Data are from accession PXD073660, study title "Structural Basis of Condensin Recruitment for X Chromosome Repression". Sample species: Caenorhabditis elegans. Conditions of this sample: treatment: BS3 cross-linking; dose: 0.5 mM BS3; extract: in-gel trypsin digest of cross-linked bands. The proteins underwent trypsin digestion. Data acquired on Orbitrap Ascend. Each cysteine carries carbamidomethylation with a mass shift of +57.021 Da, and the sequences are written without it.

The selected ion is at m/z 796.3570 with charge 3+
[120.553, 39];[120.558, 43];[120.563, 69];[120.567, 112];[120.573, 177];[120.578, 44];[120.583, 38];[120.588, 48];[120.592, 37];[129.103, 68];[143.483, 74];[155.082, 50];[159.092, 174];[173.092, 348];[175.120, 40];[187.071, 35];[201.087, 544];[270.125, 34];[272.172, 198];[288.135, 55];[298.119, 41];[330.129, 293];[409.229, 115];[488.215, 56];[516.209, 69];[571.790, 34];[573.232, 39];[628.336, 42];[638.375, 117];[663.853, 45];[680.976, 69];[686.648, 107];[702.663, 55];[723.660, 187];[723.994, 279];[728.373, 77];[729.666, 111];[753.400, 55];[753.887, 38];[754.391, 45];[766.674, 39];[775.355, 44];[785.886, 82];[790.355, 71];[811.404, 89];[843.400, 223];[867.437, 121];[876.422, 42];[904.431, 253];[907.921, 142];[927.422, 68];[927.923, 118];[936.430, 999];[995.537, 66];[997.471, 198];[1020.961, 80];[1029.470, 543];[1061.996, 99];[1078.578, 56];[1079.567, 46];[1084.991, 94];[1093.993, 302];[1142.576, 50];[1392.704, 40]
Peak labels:
175.120: y_1 +R
272.172: y_2 +P
409.229: y_3 +H
638.375: y_5 +TK
753.400: y_6 +D
867.437: y_7 +N
995.537: y_8 +K
1142.576: y_9 +M[Oxidation]
571.790: y_9(2+)
628.336: y_10(2+) +I
663.853: y_11(2+) +A
728.373: y_12(2+) +E
785.886: y_13(2+) +D
843.400: y_14(2+) +D
907.921: y_15(2+) +E
936.430: y_16(2+) +G
1029.470: y_17(2+) +W
686.648: y_17(3+)
1093.993: y_18(2+) +E
729.666: y_18(3+)
201.087: b_2 +AE
330.129: b_3 +E
516.209: b_4 +W
573.232: b_5 +G
1078.578: y_9-CH4SO
753.887: y_13-CH4SO(2+)
811.404: y_14-CH4SO(2+)
904.431: y_16-CH4SO(2+)
927.422: y_16-H2O(2+)
927.923: y_16-NH3(2+)
997.471: y_17-CH4SO(2+)
1020.961: y_17-NH3(2+)
1061.996: y_18-CH4SO(2+)
1084.991: y_18-H2O(2+)
173.092: a_2
488.215: a_4
790.355: prec-H2O(3+)
187.071: int(GE)
159.092: Imm-W
754.391: y_13-CH4SO(2+)+i
Matches: {"AEEWGEDDEAIM[Oxidation]KNDTKHPR": "99%"}
Modified residues: oxidation on M12
Theoretical neutral mass: 2386.0496 Da
Intensity explained: 78%
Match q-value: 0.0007
From protein: Condensin complex subunit dpy-26 (dpy-26, G5EGE9)
Location: 505-524
Taxon: Caenorhabditis elegans